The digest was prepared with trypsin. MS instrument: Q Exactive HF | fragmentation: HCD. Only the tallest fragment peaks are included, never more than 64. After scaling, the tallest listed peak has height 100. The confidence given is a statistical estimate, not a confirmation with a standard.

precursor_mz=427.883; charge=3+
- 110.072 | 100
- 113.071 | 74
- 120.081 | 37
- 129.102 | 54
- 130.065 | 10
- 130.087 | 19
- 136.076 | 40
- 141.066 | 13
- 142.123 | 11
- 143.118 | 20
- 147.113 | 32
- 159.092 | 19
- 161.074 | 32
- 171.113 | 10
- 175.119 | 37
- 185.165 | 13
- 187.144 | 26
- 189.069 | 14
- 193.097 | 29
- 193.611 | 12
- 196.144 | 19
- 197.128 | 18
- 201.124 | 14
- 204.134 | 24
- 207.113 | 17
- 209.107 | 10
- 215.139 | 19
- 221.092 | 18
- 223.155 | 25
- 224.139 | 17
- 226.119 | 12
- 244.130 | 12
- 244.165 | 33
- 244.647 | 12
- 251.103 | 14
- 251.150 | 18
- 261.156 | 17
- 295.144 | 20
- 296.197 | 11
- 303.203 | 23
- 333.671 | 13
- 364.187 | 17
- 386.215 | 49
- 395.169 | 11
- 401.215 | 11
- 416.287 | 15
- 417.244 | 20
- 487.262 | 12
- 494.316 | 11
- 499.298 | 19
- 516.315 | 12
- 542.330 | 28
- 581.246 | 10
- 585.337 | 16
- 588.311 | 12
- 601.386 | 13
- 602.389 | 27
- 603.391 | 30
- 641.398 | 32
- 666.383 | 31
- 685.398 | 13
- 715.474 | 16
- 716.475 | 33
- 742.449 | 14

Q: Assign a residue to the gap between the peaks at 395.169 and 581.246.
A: The match is tryptophan (W): gap 186.077, residue mass 186.079.

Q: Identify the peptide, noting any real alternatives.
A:
* ADAHWITTPNR | 0.99

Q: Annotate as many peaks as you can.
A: 175.119 [y1]; 386.215 [y3]; 193.611 [y3^2+]; 487.262 [y4]; 588.311 [y5]; 395.169 [b4]; 581.246 [b5]; 110.072 [immonium H]; 159.092 [immonium W]

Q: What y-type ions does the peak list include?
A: y1, y3, y4 and y5.